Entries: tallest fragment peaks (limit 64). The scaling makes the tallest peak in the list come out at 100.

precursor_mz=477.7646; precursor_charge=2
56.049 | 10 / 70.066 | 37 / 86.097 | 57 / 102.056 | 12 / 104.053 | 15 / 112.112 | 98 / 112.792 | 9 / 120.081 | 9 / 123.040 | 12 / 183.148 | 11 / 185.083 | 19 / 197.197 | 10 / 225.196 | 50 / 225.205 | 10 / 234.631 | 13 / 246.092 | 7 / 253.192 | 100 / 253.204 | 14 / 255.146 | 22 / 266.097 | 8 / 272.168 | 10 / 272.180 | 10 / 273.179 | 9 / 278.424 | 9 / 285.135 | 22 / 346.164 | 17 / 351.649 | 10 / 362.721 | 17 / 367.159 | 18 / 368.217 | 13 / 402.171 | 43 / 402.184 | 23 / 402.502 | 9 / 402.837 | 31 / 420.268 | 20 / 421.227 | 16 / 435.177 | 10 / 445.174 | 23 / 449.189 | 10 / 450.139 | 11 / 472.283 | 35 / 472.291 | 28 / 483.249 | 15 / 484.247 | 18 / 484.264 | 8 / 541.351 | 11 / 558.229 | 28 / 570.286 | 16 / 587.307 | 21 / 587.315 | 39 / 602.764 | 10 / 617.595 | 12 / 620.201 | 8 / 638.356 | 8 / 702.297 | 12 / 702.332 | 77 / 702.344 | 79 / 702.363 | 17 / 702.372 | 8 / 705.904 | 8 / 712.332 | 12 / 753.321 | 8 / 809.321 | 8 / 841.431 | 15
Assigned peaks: none made
Top hit: none found

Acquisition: The sample derives from Homo sapiens. Sample details: run type: pooled QC; method: iterative MS/MS, 8 µl injection, HSA/immunoglobulin depleted. The enzyme used for digestion was trypsin. These are CID spectra.